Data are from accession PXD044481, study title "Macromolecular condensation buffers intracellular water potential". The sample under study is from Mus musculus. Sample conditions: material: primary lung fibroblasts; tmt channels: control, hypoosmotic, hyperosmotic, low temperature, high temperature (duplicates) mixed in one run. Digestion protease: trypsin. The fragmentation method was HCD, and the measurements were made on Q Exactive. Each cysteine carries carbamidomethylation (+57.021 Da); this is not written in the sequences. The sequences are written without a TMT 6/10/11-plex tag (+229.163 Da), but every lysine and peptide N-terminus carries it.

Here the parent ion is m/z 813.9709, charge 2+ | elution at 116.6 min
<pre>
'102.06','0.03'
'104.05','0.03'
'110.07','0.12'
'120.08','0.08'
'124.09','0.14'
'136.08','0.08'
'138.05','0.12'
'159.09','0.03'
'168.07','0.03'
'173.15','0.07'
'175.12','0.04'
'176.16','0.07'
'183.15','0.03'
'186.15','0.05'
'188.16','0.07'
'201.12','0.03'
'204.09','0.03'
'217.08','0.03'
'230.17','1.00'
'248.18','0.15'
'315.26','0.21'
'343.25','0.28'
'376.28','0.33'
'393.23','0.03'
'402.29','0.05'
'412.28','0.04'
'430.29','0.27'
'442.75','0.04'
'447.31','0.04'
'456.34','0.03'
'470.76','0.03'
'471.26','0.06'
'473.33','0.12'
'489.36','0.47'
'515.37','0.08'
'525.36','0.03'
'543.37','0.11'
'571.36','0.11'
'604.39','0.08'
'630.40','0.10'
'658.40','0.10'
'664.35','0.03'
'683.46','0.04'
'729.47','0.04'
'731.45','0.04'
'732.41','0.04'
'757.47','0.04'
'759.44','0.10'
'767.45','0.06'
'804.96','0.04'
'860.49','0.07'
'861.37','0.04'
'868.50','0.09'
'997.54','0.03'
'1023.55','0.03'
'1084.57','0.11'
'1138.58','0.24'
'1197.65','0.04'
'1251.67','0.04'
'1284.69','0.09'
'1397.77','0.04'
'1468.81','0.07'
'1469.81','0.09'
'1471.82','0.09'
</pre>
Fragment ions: y1 +K = 376.28, y2 +L = 489.36, y3 +D = 604.39, y4 +Y = 767.45, y5 +T = 868.50, y6 +E = 997.54, y7 +S = 1084.57, y8 +I = 1197.65, y9 +S = 1284.69, b1 +L = 343.25, b2 +S = 430.29, b3 +I = 543.37, b4 +S = 630.40, b5 +E = 759.44, b6 +T = 860.49, b7 +Y = 1023.55, b8 +D = 1138.58, b9 +L = 1251.67, b2-18 = 412.28, b3-18 = 525.36, a1 = 315.26, a2 = 402.29, a3 = 515.37, a5 = 731.45, precursor-18^2 = 804.96, int SI = 201.12, int SE = 217.08, imm(E) = 102.06, imm(Y) = 136.08, tag ion = 230.17
Assignment: LSISETYDLK
Match confidence: 99%
Modifications: only the fixed ones; Calculated monoisotopic mass: 1625.9282 Da; Precursor mass error: -0.6 ppm; Explained intensity: 66%; From protein: Alpha-1-antiproteinase (SERPINA1, P34955); Neutral mass: 1625.927 Da